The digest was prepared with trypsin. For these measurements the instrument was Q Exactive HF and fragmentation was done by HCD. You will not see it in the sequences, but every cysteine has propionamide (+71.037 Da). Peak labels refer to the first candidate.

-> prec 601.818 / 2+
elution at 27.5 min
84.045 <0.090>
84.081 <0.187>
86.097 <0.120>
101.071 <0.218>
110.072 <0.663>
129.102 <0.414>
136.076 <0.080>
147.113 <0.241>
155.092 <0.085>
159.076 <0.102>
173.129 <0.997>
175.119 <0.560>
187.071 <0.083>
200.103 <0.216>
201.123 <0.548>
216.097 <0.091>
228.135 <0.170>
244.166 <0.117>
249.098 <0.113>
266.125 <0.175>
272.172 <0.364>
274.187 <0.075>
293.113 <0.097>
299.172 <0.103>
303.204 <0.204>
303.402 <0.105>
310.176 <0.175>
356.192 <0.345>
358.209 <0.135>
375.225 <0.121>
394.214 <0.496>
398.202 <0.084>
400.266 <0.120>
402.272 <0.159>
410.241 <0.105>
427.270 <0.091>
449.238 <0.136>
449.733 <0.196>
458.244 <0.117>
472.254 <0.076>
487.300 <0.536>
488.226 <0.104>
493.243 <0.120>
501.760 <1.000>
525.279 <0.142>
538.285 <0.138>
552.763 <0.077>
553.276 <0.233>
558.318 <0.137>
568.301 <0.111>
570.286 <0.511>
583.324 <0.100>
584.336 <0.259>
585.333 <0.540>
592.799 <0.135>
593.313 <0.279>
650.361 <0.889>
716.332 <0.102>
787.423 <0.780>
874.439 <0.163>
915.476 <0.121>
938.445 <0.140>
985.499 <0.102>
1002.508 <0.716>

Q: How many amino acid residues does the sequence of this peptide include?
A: Length: 10 residues.

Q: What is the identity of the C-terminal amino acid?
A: Arginine, R.

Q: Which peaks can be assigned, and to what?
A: 175.119 -> y1; 272.172 -> y2; 400.266 -> y3; 487.300 -> y4; 650.361 -> y5; 787.423 -> y6; 394.214 -> y6^2; 915.476 -> y7; 458.244 -> y7^2; 1002.508 -> y8; 501.760 -> y8^2; 201.123 -> b2; 553.276 -> b5; 716.332 -> b6; 449.238 -> y7-H2O^2; 449.733 -> y7-NH3^2; 493.243 -> y8-NH3^2; 398.202 -> b4-H2O; 173.129 -> a2; 525.279 -> a5; 216.097 -> int SQ; 266.125 -> int QH; 84.045 -> Imm-Q-NH3; 84.081 -> Imm-K-NH3; 86.097 -> Imm-L/I; 101.071 -> Imm-Q; 110.072 -> Imm-H; 136.076 -> Imm-Y

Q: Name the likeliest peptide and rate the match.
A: SISQHYSKPR (99%)

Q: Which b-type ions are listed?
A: b2, b5 and b6.

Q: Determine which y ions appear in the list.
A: y1, y2, y3, y4, y5, y6, y7 and y8.